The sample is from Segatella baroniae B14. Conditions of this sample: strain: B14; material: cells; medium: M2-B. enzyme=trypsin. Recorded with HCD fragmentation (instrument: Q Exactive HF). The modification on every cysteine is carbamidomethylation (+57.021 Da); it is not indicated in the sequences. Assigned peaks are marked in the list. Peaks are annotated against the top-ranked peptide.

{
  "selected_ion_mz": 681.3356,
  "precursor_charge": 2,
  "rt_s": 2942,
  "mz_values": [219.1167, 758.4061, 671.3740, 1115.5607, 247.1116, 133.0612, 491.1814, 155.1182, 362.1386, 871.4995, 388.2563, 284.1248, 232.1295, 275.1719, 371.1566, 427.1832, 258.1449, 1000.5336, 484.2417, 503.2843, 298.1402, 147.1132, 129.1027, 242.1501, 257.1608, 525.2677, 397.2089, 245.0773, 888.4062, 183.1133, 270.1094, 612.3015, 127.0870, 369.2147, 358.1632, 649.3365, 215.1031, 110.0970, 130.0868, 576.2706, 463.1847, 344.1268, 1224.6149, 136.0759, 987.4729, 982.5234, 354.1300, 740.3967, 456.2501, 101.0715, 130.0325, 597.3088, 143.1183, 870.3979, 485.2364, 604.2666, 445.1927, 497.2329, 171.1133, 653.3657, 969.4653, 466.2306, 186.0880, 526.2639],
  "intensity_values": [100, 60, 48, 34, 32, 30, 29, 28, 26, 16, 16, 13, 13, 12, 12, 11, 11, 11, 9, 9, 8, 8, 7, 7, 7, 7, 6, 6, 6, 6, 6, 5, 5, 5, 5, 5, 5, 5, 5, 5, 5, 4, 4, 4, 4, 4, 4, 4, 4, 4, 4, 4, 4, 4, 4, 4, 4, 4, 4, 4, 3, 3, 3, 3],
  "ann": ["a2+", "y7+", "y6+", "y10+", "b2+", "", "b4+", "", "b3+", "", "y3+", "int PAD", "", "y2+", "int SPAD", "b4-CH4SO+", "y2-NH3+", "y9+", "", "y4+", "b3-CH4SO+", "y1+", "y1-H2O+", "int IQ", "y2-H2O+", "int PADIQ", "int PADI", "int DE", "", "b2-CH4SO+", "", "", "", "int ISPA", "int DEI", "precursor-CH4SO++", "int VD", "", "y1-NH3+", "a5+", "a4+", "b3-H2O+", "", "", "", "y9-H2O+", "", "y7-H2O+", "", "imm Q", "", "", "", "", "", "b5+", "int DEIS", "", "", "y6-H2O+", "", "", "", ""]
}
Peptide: M[Oxidation]VDEISPADIQK 0.99
PTMs: oxidation on M1
Chemical formula: C57H96N14O22S
Theoretical neutral mass: 1360.6544 Da
From protein: Peptidase, M16 family (PBR_0432, D8DUF2)
Measured neutral mass: 1360.657 Da